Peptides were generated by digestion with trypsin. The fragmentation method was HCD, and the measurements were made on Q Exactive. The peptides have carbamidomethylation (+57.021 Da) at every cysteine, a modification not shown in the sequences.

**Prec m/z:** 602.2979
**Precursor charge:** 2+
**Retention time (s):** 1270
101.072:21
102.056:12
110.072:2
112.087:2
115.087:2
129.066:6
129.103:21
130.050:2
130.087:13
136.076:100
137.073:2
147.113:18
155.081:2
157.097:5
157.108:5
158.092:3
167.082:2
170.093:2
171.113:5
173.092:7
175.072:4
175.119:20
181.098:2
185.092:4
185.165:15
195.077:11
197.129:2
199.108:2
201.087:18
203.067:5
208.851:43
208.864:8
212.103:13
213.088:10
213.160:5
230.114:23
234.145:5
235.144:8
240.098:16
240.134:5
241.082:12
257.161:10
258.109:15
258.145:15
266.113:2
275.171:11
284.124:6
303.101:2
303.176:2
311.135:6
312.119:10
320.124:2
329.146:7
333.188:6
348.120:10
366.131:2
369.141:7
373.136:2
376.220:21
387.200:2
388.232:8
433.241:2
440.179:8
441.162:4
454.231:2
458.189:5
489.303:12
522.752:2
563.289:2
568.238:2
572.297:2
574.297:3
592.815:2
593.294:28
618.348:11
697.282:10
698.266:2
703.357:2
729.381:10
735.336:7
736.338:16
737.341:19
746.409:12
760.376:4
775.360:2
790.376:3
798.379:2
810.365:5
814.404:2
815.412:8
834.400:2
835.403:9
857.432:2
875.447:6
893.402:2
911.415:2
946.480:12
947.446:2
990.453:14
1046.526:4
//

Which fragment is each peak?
{"a1": 101.072, "imm E": 102.056, "y1-H2O": 129.103, "y1-NH3": 130.087, "y1": 147.113, "a2": 230.114, "b2-H2O": 240.098, "b2-NH3": 241.082, "y2-H2O": 257.161, "b2": 258.109, "y2-NH3": 258.145, "y2": 275.171, "b3-H2O": 311.135, "b3-NH3": 312.119, "b3": 329.146, "y3": 376.220, "b4-H2O": 440.179, "b4-NH3": 441.162, "b4": 458.189, "y4": 489.303, "b5-H2O": 568.238, "prec-H2O++": 593.294, "y5": 618.348, "b6-H2O": 697.282, "b6-NH3": 698.266, "y6-NH3": 729.381, "y6": 746.409, "b7-H2O": 810.365, "y7-H2O": 857.432, "y7": 875.447, "b8-H2O": 911.415, "y8": 946.480}

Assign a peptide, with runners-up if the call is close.
QEAEQELTQK, 99%

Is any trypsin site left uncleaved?
No site was missed.

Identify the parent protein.
Rootletin (A0A1I8IN59), residues 2007 to 2016 (other genes whose proteins hold it: 4).